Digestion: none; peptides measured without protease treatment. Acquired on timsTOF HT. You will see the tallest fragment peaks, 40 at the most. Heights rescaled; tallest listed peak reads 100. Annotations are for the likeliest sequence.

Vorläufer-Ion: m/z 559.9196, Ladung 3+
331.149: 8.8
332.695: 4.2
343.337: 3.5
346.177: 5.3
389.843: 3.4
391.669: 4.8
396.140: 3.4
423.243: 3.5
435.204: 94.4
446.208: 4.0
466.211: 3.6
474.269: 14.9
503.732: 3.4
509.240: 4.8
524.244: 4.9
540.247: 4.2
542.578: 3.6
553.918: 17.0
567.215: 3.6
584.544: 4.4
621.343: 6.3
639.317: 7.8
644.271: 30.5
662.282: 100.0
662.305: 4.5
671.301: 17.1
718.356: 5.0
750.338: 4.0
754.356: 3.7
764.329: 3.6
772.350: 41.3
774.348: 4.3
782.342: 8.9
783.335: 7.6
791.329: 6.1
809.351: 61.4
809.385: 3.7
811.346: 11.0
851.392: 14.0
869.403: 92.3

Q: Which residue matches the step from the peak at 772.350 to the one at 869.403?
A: gap=97.053; residue=proline (P); residue mass=97.053

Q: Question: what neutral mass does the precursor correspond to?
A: First m/z − 1.00728, then × 3: 1676.737 Da.

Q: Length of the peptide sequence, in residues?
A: 14 residues long.

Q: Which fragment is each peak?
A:
| m/z | ion |
|---|---|
| 396.140 | y3 |
| 671.301 | y5 |
| 772.350 | y6 |
| 869.403 | y7 |
| 435.204 | y7^2+ |
| 446.208 | b4 |
| 662.282 | b6 |
| 809.351 | b7 |
| 851.392 | y7-18 |
| 644.271 | b6-18 |
| 553.918 | precursor-18^3+ |
| 346.177 | int TFP |
| 474.269 | int PTFK |
| 621.343 | int PTFKF |

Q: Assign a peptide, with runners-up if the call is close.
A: KGEMDTFPTFKFDD, probability 99%

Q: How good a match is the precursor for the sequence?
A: Referenced to the computed m/z of 559.9204, the error is -1.3 ppm.

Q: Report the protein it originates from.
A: ATP synthase peripheral stalk subunit F6, mitochondrial (Atp5pf, P97450), residues 84 to 97.

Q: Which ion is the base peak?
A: m/z 662.282 is identified as b6, representing the first 6 residues (KGEMDT), charge 1+.

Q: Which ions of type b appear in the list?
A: b4, b6 and b7.